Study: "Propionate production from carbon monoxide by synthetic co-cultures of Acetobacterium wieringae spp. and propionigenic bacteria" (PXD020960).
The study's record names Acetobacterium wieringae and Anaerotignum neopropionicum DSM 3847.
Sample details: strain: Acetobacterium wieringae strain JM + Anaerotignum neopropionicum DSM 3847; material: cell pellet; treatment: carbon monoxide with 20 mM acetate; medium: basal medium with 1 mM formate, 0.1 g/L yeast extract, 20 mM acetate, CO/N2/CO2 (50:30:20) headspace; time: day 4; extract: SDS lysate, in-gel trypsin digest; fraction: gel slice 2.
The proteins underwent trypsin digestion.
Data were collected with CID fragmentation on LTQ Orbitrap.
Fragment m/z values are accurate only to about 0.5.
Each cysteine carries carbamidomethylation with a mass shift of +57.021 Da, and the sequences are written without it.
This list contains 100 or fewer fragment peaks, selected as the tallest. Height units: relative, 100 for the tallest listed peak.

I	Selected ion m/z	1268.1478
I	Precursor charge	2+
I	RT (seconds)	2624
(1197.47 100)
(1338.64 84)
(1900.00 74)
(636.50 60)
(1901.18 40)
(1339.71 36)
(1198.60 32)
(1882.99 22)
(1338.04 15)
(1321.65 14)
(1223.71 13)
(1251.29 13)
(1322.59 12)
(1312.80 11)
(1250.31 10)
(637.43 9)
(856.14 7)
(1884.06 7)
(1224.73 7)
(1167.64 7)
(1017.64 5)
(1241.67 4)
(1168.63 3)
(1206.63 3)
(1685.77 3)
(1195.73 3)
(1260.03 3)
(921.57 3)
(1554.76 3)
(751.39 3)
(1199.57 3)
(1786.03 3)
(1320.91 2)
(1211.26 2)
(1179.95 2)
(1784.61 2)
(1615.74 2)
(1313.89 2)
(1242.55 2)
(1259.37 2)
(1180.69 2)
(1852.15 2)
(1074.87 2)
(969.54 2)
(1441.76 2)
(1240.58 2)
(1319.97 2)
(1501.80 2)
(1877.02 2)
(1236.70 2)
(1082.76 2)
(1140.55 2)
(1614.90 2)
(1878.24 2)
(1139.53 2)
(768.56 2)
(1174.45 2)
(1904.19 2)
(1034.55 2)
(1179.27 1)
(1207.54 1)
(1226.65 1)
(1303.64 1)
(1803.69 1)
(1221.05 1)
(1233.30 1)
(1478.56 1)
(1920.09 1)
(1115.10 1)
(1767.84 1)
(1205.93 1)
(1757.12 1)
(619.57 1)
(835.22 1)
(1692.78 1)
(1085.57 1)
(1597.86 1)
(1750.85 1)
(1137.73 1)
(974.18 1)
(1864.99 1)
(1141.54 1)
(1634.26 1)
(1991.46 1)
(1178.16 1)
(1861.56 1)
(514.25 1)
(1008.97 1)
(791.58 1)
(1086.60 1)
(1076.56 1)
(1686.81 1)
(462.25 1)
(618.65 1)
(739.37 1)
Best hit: NSGLINPERIEDYLAVDGYVAAR - 99%
PTMs: none
Chemical formula: C111H175N31O37
Monoisotopic mass: 2534.2765 Da
Share of listed intensity explained: 80%
Bonds covered: 10 of 22
Taxon: Acetobacterium wieringae
Neutral mass: 2534.281 Da
Marked peaks:
y6 636.50
y7 751.39
y9 921.57
y11 1197.47
y12 1312.80
y14 1554.76
y15^2 856.14
y21^2 1167.64
y22^2 1211.26
b11 1223.71
b12 1338.64
b15 1685.77
b17 1900.00
y11-17 1180.69
b11-17 1206.63
b12-17 1321.65
b17-17 1882.99
a11 1195.73
p-18^2 1259.37
y6 iso1 637.43
y11 iso1 1198.60
b11-17 iso1 1207.54
b11 iso1 1224.73
y12 iso1 1313.89
b12-17 iso1 1322.59
b12 iso1 1339.71
b15 iso1 1686.81
b17-17 iso1 1884.06
b17 iso1 1901.18